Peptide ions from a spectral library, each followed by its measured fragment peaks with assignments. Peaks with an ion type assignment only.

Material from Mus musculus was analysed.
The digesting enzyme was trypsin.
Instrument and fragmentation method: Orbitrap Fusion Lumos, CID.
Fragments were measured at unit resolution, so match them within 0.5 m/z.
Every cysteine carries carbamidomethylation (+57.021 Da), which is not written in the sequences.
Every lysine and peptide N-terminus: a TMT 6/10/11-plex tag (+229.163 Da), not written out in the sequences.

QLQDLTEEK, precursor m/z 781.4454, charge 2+
BEGIN PEAKS
714.3:100% "b4"
848.5:79% "y5"
772.5:70% "prec-H2O^2"
1204.6:68% "y8"
376.2:33% "y1"
963.5:32% "y6"
358.2:31% "b1"
505.3:28% "y2"
1091.5:28% "y7"
1057.5:24% "b7"
1186.5:24% "b8"
735.4:23% "y4"
928.5:22% "b6"
715.3:18% "b4 iso1"
634.3:16% "y3"
599.4:15% "b3"
330.3:14% "a1"
471.2:14% "b2"
1092.4:12% "y7 iso1"
1205.6:12% "y8 iso1"
849.6:10% "y5 iso1"
827.4:10% "b5"
1039.5:7% "b7-H2O"
900.5:5% "a6"
END PEAKS
Probability correct: 0.99

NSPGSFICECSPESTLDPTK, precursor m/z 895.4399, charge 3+
BEGIN PEAKS
989.5:100% "b16-H2O^2"
689.4:93% "y4"
574.3:92% "y3"
932.5:49% "b7"
1468.6:38% "b11"
1056.0:35% "b17^2"
877.2:33% "y13^2"
1381.5:25% "b10"
802.4:24% "y5"
608.9:23% "y9^2"
819.5:21% "b6"
847.8:20% "b13^2"
1469.6:18% "b11 iso1"
1092.6:16% "b8"
575.2:13% "y3 iso1"
1221.6:13% "b9"
652.3:13% "y10^2"
690.3:12% "y4 iso1"
376.3:12% "y1"
803.4:11% "y5 iso1"
1127.6:10% "y18^2"
1216.6:10% "y9"
344.2:9% "b1"
1382.5:8% "b10 iso1"
287.6:7% "y3^2"
431.1:7% "b2"
820.5:7% "b6 iso1"
672.3:6% "b5"
END PEAKS
Probability correct: 0.99

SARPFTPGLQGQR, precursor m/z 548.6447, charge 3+
BEGIN PEAKS
735.4:100% "b12^2"
755.4:86% "y7"
642.8:66% "b10^2"
578.8:54% "b9^2"
671.4:37% "b11^2"
527.3:33% "b3-NH3"
378.1:29% "y7^2"
445.2:29% "b6^2"
272.8:27% "b3^2"
522.2:22% "b8^2"
1100.5:21% "y10"
756.3:17% "y7 iso1"
526.4:15% "b3-H2O"
629.1:15% "y11^2"
771.4:14% "b5-NH3"
658.2:13% "y6"
856.4:10% "y8"
1101.5:10% "y10 iso1"
889.5:9% "b6"
175.2:8% "y1"
END PEAKS
Probability correct: 0.99

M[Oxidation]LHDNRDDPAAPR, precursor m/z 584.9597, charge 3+
BEGIN PEAKS
563.9:100% "y10^2"
622.1:47% "b8^2"
506.5:45% "y9^2"
511.2:33% "y5"
742.4:14% "b4"
512.2:11% "y5 iso1"
743.3:5% "b4 iso1"
END PEAKS
Probability correct: 0.98